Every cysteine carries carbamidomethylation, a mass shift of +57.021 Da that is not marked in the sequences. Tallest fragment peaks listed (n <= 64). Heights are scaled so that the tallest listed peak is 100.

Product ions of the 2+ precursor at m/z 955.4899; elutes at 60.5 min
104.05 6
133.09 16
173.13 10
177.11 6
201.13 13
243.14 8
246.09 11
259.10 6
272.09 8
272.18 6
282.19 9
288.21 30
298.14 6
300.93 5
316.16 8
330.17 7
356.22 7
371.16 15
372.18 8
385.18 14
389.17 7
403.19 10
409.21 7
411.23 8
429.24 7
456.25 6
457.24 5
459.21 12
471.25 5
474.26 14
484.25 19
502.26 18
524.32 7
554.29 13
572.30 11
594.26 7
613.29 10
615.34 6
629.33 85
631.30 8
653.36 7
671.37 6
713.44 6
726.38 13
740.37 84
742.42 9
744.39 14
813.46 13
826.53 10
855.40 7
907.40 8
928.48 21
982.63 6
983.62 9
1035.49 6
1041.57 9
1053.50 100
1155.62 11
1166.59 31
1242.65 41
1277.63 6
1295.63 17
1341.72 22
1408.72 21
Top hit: LSDSVLELPTDPSFFDK (0.99)
Molecular formula: C87H132N18O30 | Monoisotopic mass: 1908.9357 Da | Intensity explained: 48% | Backbone bonds with an ion: 10 of 16 | Measured neutral mass: 1908.965 Da | Stretches of unproven order: L1-S2, P9-T10, P12-F14, F15-K17
Peak annotations: 409.21 y3 | 740.37 y6 | 855.40 y7 | 1053.50 y9 | 1166.59 y10 | 1295.63 y11 | 1408.72 y12 | 201.13 b2 | 316.16 b3 | 403.19 b4 | 502.26 b5 | 615.34 b6 | 744.39 b7 | 1035.49 y9-18 | 1277.63 y11-18 | 298.14 b3-18 | 385.18 b4-18 | 484.25 b5-18 | 726.38 b7-18 | 173.13 a2 | 474.26 a5 | 243.14 internal LE | 356.22 internal LEL | 389.17 internal SDSV | 429.24 internal SVLE

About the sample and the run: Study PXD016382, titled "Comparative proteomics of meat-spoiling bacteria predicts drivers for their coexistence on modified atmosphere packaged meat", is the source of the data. Sample details: material: bacterial cells; medium: meat simulation medium; time: exponential growth phase. The peptides come from proteins digested with trypsin. The instrument in this experiment was Q Exactive HF-X; ions were fragmented by HCD.